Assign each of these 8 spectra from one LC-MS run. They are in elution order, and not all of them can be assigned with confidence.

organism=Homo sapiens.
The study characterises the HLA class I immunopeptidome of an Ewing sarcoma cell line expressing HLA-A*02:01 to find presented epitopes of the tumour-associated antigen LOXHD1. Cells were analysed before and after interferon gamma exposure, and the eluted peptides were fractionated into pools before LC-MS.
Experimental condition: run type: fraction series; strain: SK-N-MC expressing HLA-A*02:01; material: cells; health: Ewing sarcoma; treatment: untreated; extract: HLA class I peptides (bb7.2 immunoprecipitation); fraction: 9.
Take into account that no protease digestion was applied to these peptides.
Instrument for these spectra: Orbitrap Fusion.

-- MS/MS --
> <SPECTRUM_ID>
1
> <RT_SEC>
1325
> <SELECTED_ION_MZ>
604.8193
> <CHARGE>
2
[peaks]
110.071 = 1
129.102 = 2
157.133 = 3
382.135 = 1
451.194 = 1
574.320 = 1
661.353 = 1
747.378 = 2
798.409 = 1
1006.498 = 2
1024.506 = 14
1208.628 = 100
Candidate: ALPEHSPAKTSA
Confidence in the match: probable, 90%
Identified fragments:
  110.071 Imm-H
  157.133 a(2)
  574.320 y(6)
  661.353 y(7)
  798.409 y(8)
  1006.498 y(10)-H2O
  1024.506 y(10)
  1208.628 parent

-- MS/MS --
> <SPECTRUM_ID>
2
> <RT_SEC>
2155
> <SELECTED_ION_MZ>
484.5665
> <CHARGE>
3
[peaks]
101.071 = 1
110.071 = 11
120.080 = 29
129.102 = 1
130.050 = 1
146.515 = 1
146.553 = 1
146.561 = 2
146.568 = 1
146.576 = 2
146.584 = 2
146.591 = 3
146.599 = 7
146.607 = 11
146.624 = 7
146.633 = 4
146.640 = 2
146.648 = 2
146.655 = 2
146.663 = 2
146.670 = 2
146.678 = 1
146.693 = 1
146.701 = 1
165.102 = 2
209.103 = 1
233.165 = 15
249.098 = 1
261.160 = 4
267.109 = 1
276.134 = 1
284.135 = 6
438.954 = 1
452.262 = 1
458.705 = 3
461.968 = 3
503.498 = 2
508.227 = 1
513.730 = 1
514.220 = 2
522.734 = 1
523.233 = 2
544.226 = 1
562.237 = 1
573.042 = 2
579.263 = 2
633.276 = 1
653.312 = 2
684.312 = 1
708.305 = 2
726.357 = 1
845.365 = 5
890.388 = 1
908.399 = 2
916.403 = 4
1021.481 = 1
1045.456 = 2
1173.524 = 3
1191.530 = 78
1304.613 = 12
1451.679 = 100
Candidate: FLFQAHEASHHQ
Confidence in the match: confident, 99%
Identified fragments:
  101.071 Imm-Q
  110.071 Imm-H
  120.080 Imm-F
  130.050 y(1)-NH3
  209.103 internal AH
  233.165 a(2)
  261.160 b(2)
  267.109 y(2)-NH3
  276.134 internal FQ
  284.135 y(2)
  458.705 y(8)++
  508.227 y(4)
  513.730 y(9)-H2O++
  514.220 y(9)-NH3++
  522.734 y(9)++
  562.237 y(5)-NH3
  579.263 y(5)
  653.312 b(11)++
  708.305 y(6)
  845.365 y(7)
  916.403 y(8)
  1173.524 y(10)-H2O
  1191.530 y(10)
  1304.613 y(11)
  1451.679 parent

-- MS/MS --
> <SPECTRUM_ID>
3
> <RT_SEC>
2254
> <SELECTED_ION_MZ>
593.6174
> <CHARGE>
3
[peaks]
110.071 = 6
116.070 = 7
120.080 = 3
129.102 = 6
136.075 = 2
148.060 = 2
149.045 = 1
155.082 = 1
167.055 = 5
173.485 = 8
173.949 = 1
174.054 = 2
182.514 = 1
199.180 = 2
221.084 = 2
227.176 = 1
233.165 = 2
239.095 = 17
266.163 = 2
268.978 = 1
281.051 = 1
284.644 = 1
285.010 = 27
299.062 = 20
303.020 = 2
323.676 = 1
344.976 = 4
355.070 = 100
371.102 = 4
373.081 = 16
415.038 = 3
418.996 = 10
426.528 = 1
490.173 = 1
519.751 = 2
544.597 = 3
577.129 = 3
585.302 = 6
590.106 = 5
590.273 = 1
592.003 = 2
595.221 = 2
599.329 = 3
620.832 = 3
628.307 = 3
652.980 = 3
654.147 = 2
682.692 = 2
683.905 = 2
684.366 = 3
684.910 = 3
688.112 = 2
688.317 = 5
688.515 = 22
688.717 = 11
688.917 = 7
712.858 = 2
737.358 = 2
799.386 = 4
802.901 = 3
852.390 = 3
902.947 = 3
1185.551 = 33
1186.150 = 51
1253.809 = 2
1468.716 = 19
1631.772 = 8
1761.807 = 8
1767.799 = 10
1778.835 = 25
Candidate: IREADVDQDGRVNYE
Confidence in the match: probable, 90%
Identified fragments:
  136.075 Imm-Y
  148.060 y(1)
  284.644 b(5)-NH3++
  585.302 b(5)
  628.307 b(11)++
  684.366 b(6)
  737.358 y(6)
  799.386 b(7)
  852.390 y(7)
  1468.716 b(13)
  1631.772 b(14)
  1778.835 parent

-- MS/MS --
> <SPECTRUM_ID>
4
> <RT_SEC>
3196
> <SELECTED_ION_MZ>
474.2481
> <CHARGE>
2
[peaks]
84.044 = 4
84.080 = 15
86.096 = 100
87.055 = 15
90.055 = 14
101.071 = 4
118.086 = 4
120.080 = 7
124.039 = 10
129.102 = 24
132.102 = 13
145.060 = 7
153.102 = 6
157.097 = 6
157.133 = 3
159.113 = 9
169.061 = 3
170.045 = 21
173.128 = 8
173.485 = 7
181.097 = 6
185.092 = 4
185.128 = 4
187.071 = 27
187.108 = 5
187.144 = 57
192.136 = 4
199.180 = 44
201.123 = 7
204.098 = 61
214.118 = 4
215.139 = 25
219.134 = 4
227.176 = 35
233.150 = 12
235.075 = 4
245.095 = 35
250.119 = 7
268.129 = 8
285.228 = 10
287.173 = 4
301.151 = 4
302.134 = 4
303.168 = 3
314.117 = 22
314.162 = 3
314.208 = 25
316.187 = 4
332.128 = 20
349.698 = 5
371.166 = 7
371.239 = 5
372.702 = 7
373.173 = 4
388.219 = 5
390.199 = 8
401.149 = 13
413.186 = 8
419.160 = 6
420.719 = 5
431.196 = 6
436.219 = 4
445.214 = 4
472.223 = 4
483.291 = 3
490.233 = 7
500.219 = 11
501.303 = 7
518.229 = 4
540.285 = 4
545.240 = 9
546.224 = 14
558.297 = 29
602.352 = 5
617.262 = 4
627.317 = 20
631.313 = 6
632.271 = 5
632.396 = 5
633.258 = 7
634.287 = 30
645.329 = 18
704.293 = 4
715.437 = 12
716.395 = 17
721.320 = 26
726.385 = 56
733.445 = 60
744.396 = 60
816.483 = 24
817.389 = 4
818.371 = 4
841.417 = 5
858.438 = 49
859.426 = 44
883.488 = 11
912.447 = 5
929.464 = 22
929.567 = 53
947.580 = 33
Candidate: LLSPM(+15.99)SVNA
Confidence in the match: confident, 99%
Identified fragments:
  86.096 Imm-L/I
  87.055 Imm-N
  90.055 y(1)
  157.097 internal SP-CO
  159.113 internal SV-CO
  173.128 internal LS-CO
  185.092 internal SP
  187.071 y(2)-NH3
  187.108 internal SV
  199.180 a(2)
  201.123 internal LS
  204.098 y(2)
  214.118 internal VN
  227.176 b(2)
  235.075 internal M(+15.99)S
  245.095 internal PM(+15.99)
  301.151 internal SVN
  303.168 y(3)
  314.117 internal SPM(+15.99)-H2O
  314.208 b(3)
  332.128 internal SPM(+15.99)
  373.173 y(4)-NH3
  390.199 y(4)
  419.160 internal SPM(+15.99)S
  431.196 internal PM(+15.99)SV
  445.214 internal LSPM(+15.99)
  540.285 b(5)-H2O
  545.240 internal PM(+15.99)SVN
  558.297 b(5)
  617.262 y(6)-NH3
  627.317 b(6)-H2O
  634.287 y(6)
  645.329 b(6)
  704.293 y(7)-NH3
  721.320 y(7)
  726.385 b(7)-H2O
  744.396 b(7)
  841.417 b(8)-NH3
  858.438 b(8)

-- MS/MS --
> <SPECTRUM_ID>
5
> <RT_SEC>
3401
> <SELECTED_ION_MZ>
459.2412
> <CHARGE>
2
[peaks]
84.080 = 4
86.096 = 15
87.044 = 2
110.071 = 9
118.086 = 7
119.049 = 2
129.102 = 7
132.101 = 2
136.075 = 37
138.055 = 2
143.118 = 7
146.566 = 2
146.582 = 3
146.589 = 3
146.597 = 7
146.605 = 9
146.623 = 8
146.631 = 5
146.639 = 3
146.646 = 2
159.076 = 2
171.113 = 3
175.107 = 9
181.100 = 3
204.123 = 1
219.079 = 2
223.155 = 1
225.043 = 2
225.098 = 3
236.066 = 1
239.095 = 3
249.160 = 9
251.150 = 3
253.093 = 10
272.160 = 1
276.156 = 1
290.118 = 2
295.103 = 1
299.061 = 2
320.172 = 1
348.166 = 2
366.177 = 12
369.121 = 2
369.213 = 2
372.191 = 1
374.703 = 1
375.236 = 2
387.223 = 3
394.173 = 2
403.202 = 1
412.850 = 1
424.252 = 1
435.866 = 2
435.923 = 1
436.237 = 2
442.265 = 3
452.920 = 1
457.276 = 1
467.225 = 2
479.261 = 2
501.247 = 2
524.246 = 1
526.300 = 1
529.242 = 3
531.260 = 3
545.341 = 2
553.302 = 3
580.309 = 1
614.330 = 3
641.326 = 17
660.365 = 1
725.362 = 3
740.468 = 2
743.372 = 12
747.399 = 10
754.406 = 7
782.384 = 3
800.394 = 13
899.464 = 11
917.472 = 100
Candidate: YLDHLTGV
Confidence in the match: confident, 99%
Identified fragments:
  86.096 Imm-L/I
  110.071 Imm-H
  118.086 y(1)
  136.075 Imm-Y
  175.107 y(2)
  249.160 a(2)
  272.160 internal LTG
  276.156 y(3)
  366.177 internal LDH
  372.191 b(6)++
  467.225 internal DHLT
  479.261 internal LDHL
  501.247 a(4)
  526.300 y(5)
  529.242 b(4)
  641.326 y(6)
  725.362 b(6)-H2O
  743.372 b(6)
  754.406 y(7)
  782.384 b(7)-H2O
  800.394 b(7)
  917.472 parent

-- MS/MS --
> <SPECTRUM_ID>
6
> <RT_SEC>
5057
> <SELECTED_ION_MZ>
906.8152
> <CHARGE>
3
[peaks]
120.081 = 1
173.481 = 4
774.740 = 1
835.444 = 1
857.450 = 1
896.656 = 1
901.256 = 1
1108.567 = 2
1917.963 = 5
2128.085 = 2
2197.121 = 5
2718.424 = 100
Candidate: FQQFRKSKENNIFYSPISITSAL
Confidence in the match: possible, 60%
Identified fragments:
  120.081 Imm-F
  835.444 b(6)
  1917.963 b(15)
  2128.085 b(17)
  2197.121 b(18)-H2O
  2718.424 parent

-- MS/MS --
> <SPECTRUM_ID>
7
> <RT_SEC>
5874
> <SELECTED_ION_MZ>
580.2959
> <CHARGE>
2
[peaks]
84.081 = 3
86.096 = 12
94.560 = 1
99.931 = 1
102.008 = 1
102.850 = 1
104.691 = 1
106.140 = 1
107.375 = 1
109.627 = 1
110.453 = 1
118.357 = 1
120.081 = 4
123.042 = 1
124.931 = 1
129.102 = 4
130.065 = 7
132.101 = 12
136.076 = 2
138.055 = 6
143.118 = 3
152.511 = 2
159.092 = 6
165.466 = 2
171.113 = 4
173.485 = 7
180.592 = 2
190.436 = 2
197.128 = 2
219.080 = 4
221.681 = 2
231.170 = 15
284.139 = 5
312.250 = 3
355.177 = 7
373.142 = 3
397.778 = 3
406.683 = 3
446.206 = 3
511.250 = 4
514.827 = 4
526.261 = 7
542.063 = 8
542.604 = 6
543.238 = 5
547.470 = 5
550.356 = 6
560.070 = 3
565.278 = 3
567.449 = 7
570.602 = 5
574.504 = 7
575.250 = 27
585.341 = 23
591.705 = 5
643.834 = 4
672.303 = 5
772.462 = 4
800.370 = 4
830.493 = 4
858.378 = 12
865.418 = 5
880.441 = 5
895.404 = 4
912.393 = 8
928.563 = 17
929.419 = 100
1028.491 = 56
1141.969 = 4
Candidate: AM(+15.99)LNEPWAVL
Confidence in the match: confident, 99%
Identified fragments:
  86.096 Imm-L/I
  132.101 y(1)
  143.118 internal AV-CO
  159.092 Imm-W
  171.113 internal AV
  219.080 b(2)
  231.170 y(2)
  284.139 internal PW
  355.177 internal PWA
  446.206 b(4)
  511.250 b(5)-CH4SO
  575.250 b(5)
  585.341 y(5)
  672.303 b(6)
  858.378 b(7)
  865.418 b(8)-CH4SO
  912.393 b(8)-NH3
  929.419 b(8)
  1028.491 b(9)

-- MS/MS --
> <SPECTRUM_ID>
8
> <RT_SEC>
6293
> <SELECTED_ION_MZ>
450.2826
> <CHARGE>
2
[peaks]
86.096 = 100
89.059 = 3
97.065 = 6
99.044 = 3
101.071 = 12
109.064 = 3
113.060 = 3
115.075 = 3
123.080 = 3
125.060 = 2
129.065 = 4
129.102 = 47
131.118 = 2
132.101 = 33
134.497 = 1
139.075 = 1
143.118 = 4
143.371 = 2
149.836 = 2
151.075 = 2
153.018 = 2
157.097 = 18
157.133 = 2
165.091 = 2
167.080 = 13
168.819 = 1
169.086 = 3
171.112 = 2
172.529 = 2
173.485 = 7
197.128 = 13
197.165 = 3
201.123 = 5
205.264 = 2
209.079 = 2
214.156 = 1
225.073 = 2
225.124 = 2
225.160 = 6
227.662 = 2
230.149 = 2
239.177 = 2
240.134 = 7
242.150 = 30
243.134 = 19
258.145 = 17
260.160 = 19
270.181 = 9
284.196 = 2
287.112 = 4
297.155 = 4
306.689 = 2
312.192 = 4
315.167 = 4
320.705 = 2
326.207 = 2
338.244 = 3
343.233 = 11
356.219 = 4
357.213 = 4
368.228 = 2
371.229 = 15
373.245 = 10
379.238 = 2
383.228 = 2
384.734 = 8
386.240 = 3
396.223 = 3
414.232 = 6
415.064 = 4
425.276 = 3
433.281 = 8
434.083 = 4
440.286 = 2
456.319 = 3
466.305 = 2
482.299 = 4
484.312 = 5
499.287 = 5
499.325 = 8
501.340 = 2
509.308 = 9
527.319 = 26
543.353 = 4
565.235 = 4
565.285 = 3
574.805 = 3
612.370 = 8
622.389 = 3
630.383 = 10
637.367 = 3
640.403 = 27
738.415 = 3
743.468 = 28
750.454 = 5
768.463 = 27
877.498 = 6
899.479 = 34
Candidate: GVLSGLIQI
Confidence in the match: confident, 99%
Identified fragments:
  86.096 Imm-L/I
  101.071 Imm-Q
  129.102 a(2)
  132.101 y(1)
  143.118 internal GL-CO
  157.097 b(2)
  171.112 internal GL
  201.123 internal LS
  240.134 internal LSG-H2O
  242.150 y(2)-H2O
  243.134 y(2)-NH3
  258.145 internal LSG
  260.160 y(2)
  270.181 b(3)
  284.196 internal GLI
  356.219 y(3)-NH3
  357.213 b(4)
  371.229 internal LSGL
  373.245 y(3)
  386.240 a(5)
  396.223 b(5)-H2O
  414.232 b(5)
  499.325 a(6)
  509.308 b(6)-H2O
  527.319 b(6)
  543.353 y(5)
  612.370 y(6)-H2O
  622.389 b(7)-H2O
  630.383 y(6)
  640.403 b(7)
  743.468 y(7)
  750.454 b(8)-H2O
  768.463 b(8)